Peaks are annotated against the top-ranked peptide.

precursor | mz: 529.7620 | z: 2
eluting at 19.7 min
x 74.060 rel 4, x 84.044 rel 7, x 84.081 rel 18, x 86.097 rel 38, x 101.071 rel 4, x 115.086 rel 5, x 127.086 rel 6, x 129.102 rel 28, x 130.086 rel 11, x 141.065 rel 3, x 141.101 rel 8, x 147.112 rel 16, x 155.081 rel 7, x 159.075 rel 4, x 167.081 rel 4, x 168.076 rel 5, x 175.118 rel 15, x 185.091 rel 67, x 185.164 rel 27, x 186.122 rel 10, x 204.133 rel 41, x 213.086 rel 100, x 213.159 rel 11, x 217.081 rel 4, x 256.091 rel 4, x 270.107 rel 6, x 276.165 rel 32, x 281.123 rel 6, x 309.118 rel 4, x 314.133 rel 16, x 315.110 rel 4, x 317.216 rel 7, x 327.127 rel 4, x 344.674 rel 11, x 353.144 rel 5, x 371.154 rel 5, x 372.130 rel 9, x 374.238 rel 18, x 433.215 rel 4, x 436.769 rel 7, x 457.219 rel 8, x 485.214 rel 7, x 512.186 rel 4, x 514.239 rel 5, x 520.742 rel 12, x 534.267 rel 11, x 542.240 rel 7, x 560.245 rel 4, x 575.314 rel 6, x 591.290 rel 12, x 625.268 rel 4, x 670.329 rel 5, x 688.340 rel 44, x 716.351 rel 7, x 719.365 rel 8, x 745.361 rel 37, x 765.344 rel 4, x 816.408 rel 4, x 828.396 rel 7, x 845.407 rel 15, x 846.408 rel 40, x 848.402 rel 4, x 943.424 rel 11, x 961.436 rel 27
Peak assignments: 175.118 -> y1, 276.165 -> y2, 575.314 -> y5, 719.365 -> y7, 457.219 -> y10-NH3++, 168.076 -> b2-H2O, 765.344 -> b9-H2O, 101.071 -> a1, 74.060 -> T immonium, 84.044 -> Q-NH3 immonium, 86.097 -> L/I immonium
First choice: QGGPGSALDTR
Posterior probability: 90%
Molecular formula: C42H71N15O17; Monoisotopic mass: 1057.5152 Da; Precursor mass error: -5.5 ppm; Intensity explained: 15%; Bond coverage: 4 of 10; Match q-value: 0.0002; Species: Nitrospira moscoviensis; Observed mass: 1057.509 Da

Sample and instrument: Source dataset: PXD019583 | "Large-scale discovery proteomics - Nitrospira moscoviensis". Taxonomy: Nitrospira moscoviensis. The proteins were cleaved with trypsin. MS instrument: Q Exactive.